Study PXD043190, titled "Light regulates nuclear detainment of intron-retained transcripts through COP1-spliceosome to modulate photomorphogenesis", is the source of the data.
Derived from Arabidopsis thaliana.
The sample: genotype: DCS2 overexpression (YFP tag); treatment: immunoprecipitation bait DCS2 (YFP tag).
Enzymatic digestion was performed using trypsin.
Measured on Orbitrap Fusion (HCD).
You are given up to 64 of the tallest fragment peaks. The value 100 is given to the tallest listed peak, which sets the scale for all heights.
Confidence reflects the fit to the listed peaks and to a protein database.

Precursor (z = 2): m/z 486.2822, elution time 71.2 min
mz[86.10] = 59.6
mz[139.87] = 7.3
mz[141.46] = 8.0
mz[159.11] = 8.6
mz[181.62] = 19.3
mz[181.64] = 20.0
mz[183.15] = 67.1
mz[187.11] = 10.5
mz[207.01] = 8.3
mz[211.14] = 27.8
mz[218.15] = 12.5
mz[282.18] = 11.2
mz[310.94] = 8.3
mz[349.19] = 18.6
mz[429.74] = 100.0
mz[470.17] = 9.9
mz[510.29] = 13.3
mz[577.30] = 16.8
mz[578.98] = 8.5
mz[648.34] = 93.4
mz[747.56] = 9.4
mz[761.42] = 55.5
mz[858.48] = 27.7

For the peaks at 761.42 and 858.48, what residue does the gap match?
The separation is 97.06, consistent with proline (P) at residue mass 97.05.

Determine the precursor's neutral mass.
970.550 Da. Working: subtract the proton mass 1.00728 from the m/z, then multiply by 2.

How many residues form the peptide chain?
Its length is 9 residues.

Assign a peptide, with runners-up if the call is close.
IPIALDMAK 99%

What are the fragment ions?
86.10 = imm(L/I) | 183.15 = a2 | 211.14 = b2 | 218.15 = y2 | 282.18 = internal-PIA | 349.19 = y3 | 429.74 = y8 2+ | 577.30 = y5 | 648.34 = y6 | 761.42 = y7 | 858.48 = y8

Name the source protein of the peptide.
Callose synthase 1 (CALS1, Q9AUE0), residues 861 to 869; number of other genes with the same peptide: 16.